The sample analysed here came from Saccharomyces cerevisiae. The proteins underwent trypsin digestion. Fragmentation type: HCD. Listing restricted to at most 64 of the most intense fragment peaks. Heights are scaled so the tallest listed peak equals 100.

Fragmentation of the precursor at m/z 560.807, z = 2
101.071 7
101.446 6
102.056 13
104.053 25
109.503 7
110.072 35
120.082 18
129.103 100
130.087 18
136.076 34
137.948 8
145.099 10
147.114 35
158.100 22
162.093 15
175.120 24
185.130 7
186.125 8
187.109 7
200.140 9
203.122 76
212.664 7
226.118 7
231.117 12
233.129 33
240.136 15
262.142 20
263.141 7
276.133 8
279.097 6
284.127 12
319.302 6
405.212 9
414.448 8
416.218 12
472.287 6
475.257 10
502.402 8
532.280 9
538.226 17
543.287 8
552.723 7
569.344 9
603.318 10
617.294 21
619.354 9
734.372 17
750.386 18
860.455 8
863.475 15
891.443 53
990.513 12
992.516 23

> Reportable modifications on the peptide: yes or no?
The answer is no.

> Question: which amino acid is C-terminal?
Lysine (K).

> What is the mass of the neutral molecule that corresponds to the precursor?
With 1.00728 as the proton mass, (m/z − 1.00728) × 2 = 1119.599 Da.

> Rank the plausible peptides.
KELFQNVDK
Confidence: 99%

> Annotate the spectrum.
y1	147.114
y2	262.142
y4	475.257
y5	603.318
y6	750.386
y7	863.475
y8	992.516
y1-H2O	129.103
y1-NH3	130.087
b2-H2O	240.136
imm(Q)	101.071
imm(E)	102.056
imm(F)	120.082